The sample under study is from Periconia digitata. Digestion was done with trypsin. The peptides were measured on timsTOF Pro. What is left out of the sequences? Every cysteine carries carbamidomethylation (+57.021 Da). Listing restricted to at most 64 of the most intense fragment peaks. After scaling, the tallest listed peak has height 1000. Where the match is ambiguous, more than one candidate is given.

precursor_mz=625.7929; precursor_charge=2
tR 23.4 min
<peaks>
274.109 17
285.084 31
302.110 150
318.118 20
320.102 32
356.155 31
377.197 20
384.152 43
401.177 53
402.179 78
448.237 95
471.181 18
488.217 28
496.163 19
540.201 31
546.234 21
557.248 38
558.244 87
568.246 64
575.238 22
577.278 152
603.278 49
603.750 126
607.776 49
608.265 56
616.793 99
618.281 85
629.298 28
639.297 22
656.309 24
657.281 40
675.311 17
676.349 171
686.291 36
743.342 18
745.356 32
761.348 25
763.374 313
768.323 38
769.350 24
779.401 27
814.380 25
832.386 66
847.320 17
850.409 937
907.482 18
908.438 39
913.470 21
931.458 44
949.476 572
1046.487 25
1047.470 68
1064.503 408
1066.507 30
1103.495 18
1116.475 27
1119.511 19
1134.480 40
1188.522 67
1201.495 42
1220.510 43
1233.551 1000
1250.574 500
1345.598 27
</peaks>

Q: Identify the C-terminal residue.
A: Lysine, symbol K.

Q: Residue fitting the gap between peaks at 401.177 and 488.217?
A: The gap comes to 87.040. The residue that fits is serine (S), residue mass 87.032.

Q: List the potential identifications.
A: WDVSSVEATEK (99%)

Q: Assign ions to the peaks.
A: 302.110 b2, 377.197 y3, 401.177 b3, 448.237 y4, 488.217 b4, 575.238 b5, 577.278 y5, 616.793 precursor-H2O^2+, 656.309 b6-H2O, 676.349 y6, 745.356 y7-H2O, 763.374 y7, 832.386 y8-H2O, 850.409 y8, 931.458 y9-H2O, 949.476 y9, 1046.487 y10-H2O, 1047.470 y10-NH3, 1064.503 y10, 1250.574 precursor

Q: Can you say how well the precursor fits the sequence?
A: Calculation gives m/z 625.7986, hence an error of -9.1 ppm.

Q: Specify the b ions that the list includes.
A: b2, b3, b4 and b5.

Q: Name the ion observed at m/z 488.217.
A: At m/z 488.217 the ion is b4, which denotes the first 4 residues (WDVS), charge 1+.